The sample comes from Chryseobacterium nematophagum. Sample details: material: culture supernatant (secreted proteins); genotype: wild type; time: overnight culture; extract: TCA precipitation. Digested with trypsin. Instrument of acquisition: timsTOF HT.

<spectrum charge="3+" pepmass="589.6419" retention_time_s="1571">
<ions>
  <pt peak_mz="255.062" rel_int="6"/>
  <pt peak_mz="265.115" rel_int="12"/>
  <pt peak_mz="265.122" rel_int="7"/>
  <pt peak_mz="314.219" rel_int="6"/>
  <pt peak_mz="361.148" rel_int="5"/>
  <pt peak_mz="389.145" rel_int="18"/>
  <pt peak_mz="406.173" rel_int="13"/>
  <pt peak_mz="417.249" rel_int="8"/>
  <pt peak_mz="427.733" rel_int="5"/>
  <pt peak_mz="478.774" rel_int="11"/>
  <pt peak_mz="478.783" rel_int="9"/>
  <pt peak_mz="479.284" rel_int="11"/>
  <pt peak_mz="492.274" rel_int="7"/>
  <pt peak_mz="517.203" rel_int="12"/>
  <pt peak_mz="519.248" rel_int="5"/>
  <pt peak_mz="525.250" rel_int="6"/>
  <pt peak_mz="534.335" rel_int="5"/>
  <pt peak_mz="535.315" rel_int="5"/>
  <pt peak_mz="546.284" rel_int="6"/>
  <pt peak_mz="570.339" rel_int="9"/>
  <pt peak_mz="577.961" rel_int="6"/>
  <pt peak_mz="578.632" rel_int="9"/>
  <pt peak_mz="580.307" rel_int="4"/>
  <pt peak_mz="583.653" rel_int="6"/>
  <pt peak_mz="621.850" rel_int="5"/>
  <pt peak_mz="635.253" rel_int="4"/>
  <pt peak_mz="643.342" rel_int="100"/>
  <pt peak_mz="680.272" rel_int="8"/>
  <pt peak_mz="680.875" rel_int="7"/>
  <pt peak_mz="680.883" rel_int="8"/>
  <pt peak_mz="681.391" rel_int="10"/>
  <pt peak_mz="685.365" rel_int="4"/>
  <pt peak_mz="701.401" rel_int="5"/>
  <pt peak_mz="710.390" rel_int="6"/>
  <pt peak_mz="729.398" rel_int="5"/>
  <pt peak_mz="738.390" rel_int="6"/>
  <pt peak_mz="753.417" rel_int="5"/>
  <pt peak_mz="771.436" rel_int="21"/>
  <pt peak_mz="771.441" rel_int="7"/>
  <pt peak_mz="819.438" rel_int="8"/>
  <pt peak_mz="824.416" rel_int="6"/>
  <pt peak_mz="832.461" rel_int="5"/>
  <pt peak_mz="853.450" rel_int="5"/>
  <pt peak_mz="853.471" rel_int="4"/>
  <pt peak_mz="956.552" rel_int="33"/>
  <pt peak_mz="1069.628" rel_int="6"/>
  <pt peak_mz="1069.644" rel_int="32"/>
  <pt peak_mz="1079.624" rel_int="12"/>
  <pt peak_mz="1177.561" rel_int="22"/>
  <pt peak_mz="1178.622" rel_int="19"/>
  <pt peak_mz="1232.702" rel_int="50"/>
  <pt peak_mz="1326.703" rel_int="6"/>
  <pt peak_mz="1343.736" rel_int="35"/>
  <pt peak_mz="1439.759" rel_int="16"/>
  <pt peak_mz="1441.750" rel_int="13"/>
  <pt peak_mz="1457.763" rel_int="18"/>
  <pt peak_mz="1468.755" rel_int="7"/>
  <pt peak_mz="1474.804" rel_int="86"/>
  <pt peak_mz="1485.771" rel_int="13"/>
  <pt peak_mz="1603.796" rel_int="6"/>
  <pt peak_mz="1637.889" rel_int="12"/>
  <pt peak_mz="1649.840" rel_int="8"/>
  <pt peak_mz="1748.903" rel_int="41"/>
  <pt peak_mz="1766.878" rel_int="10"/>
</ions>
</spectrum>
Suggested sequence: EYNQYLGKKPEIER
How sure: high, 99%
Modifications: none | Chemical formula: C79H123N21O25 | Mass error: +2.2 ppm | Share of listed intensity explained: 62% | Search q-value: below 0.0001 | Protein: Gliding motility lipoprotein GldJ (gldJ, A0A3M7TE84) | Protein's organism: Chryseobacterium nematophagum | Residues the ladder does not order: G7-K8, I12-R14
Peaks accounted for: 417.249 (y3) | 546.284 (y4) | 643.342 (y5) | 771.436 (y6) | 956.552 (y8) | 478.783 (y8(2+)) | 1069.644 (y9) | 535.315 (y9(2+)) | 1232.702 (y10) | 680.883 (y11(2+)) | 1474.804 (y12) | 492.274 (y12(3+)) | 1637.889 (y13) | 819.438 (y13(2+)) | 753.417 (y6-H2O) | 1343.736 (y11-NH3) | 1457.763 (y12-NH3) | 729.398 (y12-NH3(2+)) | 389.145 (b3-H2O) | 517.203 (b4-H2O) | 680.272 (b5-H2O) | 265.115 (a2) | 314.219 (internal GKK) | 406.173 (internal YNQ) | 479.284 (y8(2+) iso1) | 681.391 (y11(2+) iso1)